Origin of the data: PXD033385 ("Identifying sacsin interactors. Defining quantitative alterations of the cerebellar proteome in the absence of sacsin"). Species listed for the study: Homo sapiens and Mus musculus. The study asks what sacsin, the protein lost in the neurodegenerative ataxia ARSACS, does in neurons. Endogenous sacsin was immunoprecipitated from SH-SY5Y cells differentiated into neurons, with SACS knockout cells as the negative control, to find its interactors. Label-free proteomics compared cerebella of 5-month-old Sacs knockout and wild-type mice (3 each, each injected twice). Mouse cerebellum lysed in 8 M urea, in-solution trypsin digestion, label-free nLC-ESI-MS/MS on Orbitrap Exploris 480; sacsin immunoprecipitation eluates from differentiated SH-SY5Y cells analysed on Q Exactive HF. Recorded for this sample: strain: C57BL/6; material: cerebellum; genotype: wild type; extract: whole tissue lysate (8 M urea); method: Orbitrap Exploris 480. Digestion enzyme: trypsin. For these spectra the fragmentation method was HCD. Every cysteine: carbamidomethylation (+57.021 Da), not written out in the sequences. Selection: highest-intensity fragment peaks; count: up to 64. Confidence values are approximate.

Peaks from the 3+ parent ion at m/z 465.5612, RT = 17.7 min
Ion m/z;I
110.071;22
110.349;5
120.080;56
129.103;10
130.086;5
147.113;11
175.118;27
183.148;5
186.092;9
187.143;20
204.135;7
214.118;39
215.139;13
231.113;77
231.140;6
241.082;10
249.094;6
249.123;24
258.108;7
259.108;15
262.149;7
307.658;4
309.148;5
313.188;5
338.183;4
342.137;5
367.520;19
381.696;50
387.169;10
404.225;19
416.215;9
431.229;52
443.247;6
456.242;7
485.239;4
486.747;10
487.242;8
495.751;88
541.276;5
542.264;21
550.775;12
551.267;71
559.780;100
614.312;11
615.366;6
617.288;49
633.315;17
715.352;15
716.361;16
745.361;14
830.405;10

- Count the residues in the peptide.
  11 residues in total.

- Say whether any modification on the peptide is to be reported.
  Modifications to report: none.

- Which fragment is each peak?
  y9++	559.780
y8++	495.751
y9-NH3++	551.267
imm. F	120.080
y7++	431.229
y6++	381.696
y1	175.118
a2	249.123
y3	404.225
y10++	633.315
b2-H2O	259.108
y6-NH3	745.361
y9-H2O++	550.775
b3-H2O	387.169
y8-H2O++	486.747
y8-NH3++	487.242
internal-QE	258.108
y5++	338.183

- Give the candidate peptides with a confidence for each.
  {"EFQEVSRDTQR": "99%"}